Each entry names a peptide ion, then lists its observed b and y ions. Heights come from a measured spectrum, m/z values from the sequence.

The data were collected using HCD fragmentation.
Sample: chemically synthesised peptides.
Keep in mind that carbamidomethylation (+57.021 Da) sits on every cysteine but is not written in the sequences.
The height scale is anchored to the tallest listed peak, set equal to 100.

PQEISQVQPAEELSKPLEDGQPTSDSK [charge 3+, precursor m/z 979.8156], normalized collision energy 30
[147.113,4.0] = y1; [226.119,71.0] = b2; [234.145,28.0] = y2; [349.172,4.0] = y3; [355.161,100.0] = b3; [436.204,11.0] = y4; [468.245,53.0] = b4; [537.251,9.0] = y5; [555.277,13.0] = b5; [634.304,63.0] = y6;
[637.299,8.0] = y12(2+); [683.336,16.0] = b6; [701.346,4.0] = y13(2+); [744.862,4.0] = y14(2+); [762.363,3.0] = y7; [782.404,32.0] = b7; [801.404,9.0] = y15(2+); [819.384,75.0] = y8; [910.463,37.0] = b8; [934.411,39.0] = y9;
[1014.492,47.0] = y19(2+); [1060.031,4.0] = b19(2+); [1063.454,10.0] = y10; [1078.521,18.0] = y20(2+); [1128.056,17.0] = y21(2+); [1192.085,4.0] = y22(2+); [1207.595,3.0] = b11; [1235.601,34.0] = y23(2+); [1273.591,87.0] = y12; [1292.143,11.0] = y24(2+);
[1336.638,4.0] = b12; [1356.664,12.0] = y25(2+); [1401.686,9.0] = y13; [1488.718,10.0] = y14

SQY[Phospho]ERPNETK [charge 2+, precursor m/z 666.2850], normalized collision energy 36
[147.113,59.0] = y1; [216.098,91.0] = b2; [248.160,100.0] = y2; [377.203,9.0] = y3; [459.128,34.0] = b3; [478.187,4.0] = b7(2+); [491.246,4.0] = y4; [542.708,15.0] = b8(2+); [558.740,21.0] = y8(2+); [588.170,9.0] = b4;
[588.299,38.0] = y5; [593.232,4.0] = b9(2+); [622.769,14.0] = y9(2+); [744.271,39.0] = b5; [744.400,33.0] = y6; [841.324,11.0] = b6; [873.442,37.0] = y7; [955.367,29.0] = b7; [1084.410,75.0] = b8; [1116.472,83.0] = y8;
[1185.457,13.0] = b9

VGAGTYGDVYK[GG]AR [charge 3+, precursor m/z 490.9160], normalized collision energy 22
[157.097,19.0] = b2; [175.119,5.0] = y1; [228.134,8.0] = b3; [244.651,1.0] = y3(2+); [246.156,12.0] = y2; [285.156,2.0] = b4; [326.182,15.0] = y4(2+); [375.716,7.0] = y5(2+); [386.203,2.0] = b5; [433.230,3.0] = y6(2+);
[461.741,3.0] = y7(2+); [488.294,26.0] = y3; [543.272,16.0] = y8(2+); [549.267,2.0] = b6; [593.796,7.0] = y9(2+); [613.296,7.0] = b11(2+); [622.307,33.0] = y10(2+); [648.815,11.0] = b12(2+); [651.357,43.0] = y4; [657.826,43.0] = y11(2+);
[686.336,100.0] = y12(2+); [721.315,27.0] = b8; [750.426,6.0] = y5; [820.384,7.0] = b9; [865.453,6.0] = y6; [922.474,16.0] = y7; [1085.537,6.0] = y8

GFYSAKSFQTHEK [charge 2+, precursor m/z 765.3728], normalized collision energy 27
[147.113,6.0] = y1; [205.097,14.0] = b2; [276.155,19.0] = y2; [368.160,25.0] = b3; [413.214,18.0] = y3; [455.193,12.0] = b4; [502.762,7.0] = y8(2+); [514.262,20.0] = y4; [526.230,11.0] = b5; [538.280,13.0] = y9(2+);
[559.269,4.0] = b10(2+); [581.796,41.0] = y10(2+); [627.799,21.0] = b11(2+); [642.321,11.0] = y5; [654.325,17.0] = b6; [663.328,75.0] = y11(2+); [692.320,68.0] = b12(2+); [736.862,11.0] = y12(2+); [741.357,13.0] = b7; [789.389,27.0] = y6;
[876.421,100.0] = y7; [1004.516,57.0] = y8; [1016.484,12.0] = b9; [1075.553,34.0] = y9; [1117.531,5.0] = b10; [1162.585,33.0] = y10; [1254.590,17.0] = b11; [1325.648,12.0] = y11; [1383.633,6.0] = b12

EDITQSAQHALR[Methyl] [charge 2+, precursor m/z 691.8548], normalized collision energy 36
[189.135,44.0] = y1; [245.077,59.0] = b2; [302.219,9.0] = y2; [358.161,4.0] = b3; [373.256,16.0] = y3; [398.725,4.0] = y7(2+); [459.209,5.0] = b4; [510.315,30.0] = y4; [513.278,25.0] = y9(2+); [638.373,27.0] = y5;
[709.410,30.0] = y6; [796.442,100.0] = y7; [924.501,48.0] = y8; [1025.549,61.0] = y9

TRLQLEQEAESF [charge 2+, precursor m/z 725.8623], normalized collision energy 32
[166.086,87.0] = y1; [253.118,100.0] = y2; [258.156,10.0] = b2; [371.216,5.0] = b6(2+); [382.161,4.0] = y3; [435.246,13.0] = b7(2+); [499.299,38.0] = b4; [499.767,31.0] = b8(2+); [535.285,11.0] = b9(2+); [599.807,2.0] = b10(2+);
[612.383,41.0] = b5; [643.323,1.0] = b11(2+); [741.425,77.0] = b6; [869.484,54.0] = b7; [998.527,93.0] = b8; [1069.564,66.0] = b9; [1198.606,94.0] = b10; [1285.638,10.0] = b11

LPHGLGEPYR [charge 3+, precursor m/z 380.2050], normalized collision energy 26
[175.119,13.0] = y1; [218.121,44.0] = y3(2+); [338.182,19.0] = y2; [348.203,2.0] = b3; [352.690,5.0] = b7(2+); [405.224,10.0] = b4; [435.235,100.0] = y3; [464.735,10.0] = y8(2+); [513.262,11.0] = y9(2+); [518.309,4.0] = b5;
[564.278,3.0] = y4; [575.330,15.0] = b6; [621.299,8.0] = y5; [704.373,8.0] = b7; [734.383,1.0] = y6; [791.405,9.0] = y7